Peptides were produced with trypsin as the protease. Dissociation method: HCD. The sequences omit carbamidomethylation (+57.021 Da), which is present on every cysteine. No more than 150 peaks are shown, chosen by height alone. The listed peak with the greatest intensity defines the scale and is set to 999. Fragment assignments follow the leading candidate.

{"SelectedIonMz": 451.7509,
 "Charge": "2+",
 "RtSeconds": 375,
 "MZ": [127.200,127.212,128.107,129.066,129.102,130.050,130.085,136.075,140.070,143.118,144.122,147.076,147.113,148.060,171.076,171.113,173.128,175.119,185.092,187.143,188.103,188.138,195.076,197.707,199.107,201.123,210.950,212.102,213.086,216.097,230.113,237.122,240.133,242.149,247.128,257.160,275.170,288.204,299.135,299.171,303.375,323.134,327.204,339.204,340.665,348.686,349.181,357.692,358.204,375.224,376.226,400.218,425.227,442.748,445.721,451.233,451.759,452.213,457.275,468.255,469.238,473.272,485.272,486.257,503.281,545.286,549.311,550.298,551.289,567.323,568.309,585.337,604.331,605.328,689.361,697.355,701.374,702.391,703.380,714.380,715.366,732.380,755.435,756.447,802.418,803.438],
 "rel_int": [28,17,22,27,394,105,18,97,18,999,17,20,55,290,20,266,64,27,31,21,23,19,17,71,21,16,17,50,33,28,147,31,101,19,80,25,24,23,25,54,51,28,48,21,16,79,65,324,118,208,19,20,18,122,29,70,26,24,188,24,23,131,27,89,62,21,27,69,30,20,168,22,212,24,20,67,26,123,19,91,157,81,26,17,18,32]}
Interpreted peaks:
ion	m/z
y1	148.060
y2	247.128
y3	375.224
y4	503.281
y5	604.331
y6	732.380
b2	171.113
b3	299.171
b4	400.218
b7	755.435
y1-H2O	130.050
y4-H2O	485.272
y4-NH3	486.257
y6-H2O	714.380
y6-NH3	715.366
y6-H2O(2+)	357.692
a2	143.118
precursor-H2O(2+)	442.748
internal QT-H2O	212.102
internal QT	230.113
internal LQ	242.149
internal QK	257.160
internal TQKV	457.275
a2+i	144.122
y3+i	376.226
Assignment: GLQTQKVE
ID confidence: near certain
Chemical formula: C38H67N11O14; Calculated monoisotopic mass: 901.4869 Da; Mass error: +0.4 ppm; Backbone bonds with an ion: 6 of 7; Protein match: Large ribosomal subunit protein eL31 (rpl31, A0A2B4S1A7); Residues: 113-120; Taxon: Stylophora pistillata; Stretches of unproven order: G1-L2